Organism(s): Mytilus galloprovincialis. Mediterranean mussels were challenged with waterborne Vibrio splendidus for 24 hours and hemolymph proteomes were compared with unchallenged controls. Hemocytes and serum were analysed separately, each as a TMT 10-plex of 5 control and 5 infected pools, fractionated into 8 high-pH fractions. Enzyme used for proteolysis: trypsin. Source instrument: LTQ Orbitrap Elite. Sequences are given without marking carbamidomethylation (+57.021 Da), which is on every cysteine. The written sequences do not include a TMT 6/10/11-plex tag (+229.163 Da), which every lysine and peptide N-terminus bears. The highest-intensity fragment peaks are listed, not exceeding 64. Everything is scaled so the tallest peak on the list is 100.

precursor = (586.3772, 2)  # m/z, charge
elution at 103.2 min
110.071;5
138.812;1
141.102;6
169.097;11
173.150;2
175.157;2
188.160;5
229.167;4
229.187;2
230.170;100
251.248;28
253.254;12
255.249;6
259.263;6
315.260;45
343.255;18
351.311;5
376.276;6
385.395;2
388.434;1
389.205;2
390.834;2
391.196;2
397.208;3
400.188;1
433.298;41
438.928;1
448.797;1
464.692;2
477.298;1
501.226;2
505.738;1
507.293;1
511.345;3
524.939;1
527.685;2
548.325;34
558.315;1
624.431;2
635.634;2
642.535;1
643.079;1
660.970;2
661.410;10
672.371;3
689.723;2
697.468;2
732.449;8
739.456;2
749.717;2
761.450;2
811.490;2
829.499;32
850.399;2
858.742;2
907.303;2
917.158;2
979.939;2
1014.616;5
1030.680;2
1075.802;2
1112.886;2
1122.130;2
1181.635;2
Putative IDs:
* IPAIN(+0.98)GK	99%
Elemental formula: C48[13C]8H96N10[15N]2O14; Precursor mass error: +1.7 ppm; Matched intensity: 69%; Source protein: C1q domain-containing protein (MGAL_10B036682, A0A8B6BSS9); Location: 49-55; Taxon: Mytilus galloprovincialis; Precursor neutral mass: 1170.740 Da; Residues the ladder does not order: none
Identified fragments: [(376.276, "y(1)"), (433.298, "y(2)"), (548.325, "y(3)"), (661.410, "y(4)"), (732.449, "y(5)"), (829.499, "y(6)"), (343.255, "b(1)"), (511.345, "b(3)"), (624.431, "b(4)"), (739.456, "b(5)"), (315.260, "a(1)"), (141.102, "internal PA-CO"), (169.097, "internal PA"), (397.208, "internal PAIN(+0.98)"), (230.170, "whole tag")]